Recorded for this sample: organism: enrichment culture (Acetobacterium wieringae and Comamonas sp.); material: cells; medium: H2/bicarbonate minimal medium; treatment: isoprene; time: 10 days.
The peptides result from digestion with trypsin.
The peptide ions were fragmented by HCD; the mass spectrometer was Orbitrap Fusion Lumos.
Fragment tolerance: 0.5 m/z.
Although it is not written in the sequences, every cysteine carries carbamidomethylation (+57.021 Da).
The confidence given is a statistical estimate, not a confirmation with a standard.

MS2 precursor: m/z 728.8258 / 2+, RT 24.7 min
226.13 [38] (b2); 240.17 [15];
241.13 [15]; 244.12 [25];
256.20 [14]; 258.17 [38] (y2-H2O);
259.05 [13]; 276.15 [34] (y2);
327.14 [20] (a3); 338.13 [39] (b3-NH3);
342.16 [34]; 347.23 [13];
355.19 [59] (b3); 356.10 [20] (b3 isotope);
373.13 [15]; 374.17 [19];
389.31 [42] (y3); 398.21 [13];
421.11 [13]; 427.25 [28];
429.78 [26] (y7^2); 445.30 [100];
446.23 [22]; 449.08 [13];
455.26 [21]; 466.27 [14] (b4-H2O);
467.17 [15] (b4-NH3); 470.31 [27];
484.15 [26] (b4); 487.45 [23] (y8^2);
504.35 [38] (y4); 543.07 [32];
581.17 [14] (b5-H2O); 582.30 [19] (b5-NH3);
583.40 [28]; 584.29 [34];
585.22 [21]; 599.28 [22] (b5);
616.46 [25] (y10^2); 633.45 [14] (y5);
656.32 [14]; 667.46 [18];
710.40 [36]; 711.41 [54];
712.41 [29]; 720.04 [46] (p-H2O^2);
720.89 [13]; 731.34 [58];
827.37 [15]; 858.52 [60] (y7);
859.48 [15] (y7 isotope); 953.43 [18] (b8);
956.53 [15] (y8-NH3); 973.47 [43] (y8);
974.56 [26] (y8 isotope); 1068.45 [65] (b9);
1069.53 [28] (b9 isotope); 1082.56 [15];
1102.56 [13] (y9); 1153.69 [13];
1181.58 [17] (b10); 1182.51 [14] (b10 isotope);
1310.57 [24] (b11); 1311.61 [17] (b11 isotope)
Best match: [Gln->pyro-Glu]-QNEEDKPEDLEK
Estimated confidence: confident
Modifications: cyclisation to pyroglutamate on the N-terminus; Molecular formula: C60H93N15O27; Share of listed intensity explained: 54%; Bonds covered: 9 of 11; Neutral mass: 1455.637 Da